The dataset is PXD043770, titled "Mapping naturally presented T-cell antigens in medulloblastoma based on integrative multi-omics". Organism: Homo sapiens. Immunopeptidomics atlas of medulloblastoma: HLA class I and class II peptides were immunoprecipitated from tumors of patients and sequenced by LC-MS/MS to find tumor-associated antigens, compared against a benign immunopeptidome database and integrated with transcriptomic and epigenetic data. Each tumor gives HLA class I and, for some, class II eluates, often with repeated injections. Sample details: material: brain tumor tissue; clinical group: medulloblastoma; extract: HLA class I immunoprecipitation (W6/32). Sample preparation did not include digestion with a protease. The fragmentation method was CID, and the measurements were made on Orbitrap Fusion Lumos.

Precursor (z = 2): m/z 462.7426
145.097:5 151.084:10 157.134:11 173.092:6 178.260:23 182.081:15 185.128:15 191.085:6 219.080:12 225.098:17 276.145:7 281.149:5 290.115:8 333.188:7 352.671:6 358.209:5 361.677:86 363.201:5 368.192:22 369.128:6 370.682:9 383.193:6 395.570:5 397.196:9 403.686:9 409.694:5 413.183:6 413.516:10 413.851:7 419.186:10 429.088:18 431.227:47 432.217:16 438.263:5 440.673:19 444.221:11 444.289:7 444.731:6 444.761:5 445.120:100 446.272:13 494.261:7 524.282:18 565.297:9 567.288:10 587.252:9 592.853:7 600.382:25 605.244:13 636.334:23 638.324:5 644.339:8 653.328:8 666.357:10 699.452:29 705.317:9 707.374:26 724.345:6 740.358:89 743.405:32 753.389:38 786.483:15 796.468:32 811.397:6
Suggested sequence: LASESRVY
Chance of being right: 99%
Molecular formula: C40H65N11O14 | Monoisotopic mass: 923.4712 Da | Mass error: -0.6 ppm | Intensity explained: 31% | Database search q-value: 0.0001 | Protein: GPI-anchor transamidase component PIGT (PIGT, Q969N2) | Location: 274-281 | Organism: Homo sapiens | Stretches of unproven order: S5-R6
Peak labels: 157.134 [a2]; 182.081 [y1]; 185.128 [b2]; 281.149 [y2]; 361.677 [y6-H2O²⁺]; 363.201 [b7-H2O²⁺]; 370.682 [y6²⁺]; 383.193 [b4-H2O]; 397.196 [y7-H2O²⁺]; 524.282 [y4]; 644.339 [b6]; 653.328 [y5]; 740.358 [y6]; 743.405 [b7]; 811.397 [y7]
Probably co-isolated: HSVGVVIGR (2+), giving 225.098 [b2]; 444.289 [y4]; 600.382 [y6]; 699.452 [y7]; 786.483 [y8]